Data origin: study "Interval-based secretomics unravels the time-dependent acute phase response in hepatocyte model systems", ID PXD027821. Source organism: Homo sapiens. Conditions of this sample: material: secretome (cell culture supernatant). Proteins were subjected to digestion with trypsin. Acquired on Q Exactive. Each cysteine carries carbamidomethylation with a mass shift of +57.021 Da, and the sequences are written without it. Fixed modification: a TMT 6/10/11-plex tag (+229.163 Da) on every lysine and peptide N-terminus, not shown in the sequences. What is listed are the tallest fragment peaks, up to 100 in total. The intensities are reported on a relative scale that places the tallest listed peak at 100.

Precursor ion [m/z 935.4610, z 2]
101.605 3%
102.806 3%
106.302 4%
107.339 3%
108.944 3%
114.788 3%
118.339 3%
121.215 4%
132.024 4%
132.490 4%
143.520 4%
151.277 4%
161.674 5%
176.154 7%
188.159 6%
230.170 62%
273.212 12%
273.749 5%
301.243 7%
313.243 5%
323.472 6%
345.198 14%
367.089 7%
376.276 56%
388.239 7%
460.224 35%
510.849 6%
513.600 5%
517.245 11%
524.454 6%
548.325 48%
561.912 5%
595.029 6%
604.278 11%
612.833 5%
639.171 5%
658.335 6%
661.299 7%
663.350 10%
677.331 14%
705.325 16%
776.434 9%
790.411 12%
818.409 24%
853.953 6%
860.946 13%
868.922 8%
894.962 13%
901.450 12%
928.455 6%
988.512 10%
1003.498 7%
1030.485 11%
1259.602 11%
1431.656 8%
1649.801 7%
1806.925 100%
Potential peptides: {"DDGSTLM(+15.99)EIDGDK": "secure"}
Mods: oxidation on M7 | Molecular formula: C71[13C]8H130N16[15N]2O31S | Precursor mass error: -0.3 ppm | Cleavages seen: 10 of 12 | Protein: Actin-like protein 6A (ACTL6A, O96019) | Position in protein: 48-60 | Species: Homo sapiens | Neutral mass: 1868.907 Da | Order not fixed by the main ion series: M7-E8, G11-D12
Interpreted peaks: [(376.276, "y(1)"), (548.325, "y(3)"), (663.350, "y(4)"), (776.434, "y(5)"), (345.198, "b(1)"), (460.224, "b(2)"), (517.245, "b(3)"), (604.278, "b(4)"), (705.325, "b(5)"), (818.409, "b(6)"), (988.512, "y(7)-CH4SO"), (901.450, "b(7)-CH4SO"), (1030.485, "b(8)-CH4SO"), (677.331, "a(5)"), (790.411, "a(6)"), (230.170, "intact tag")]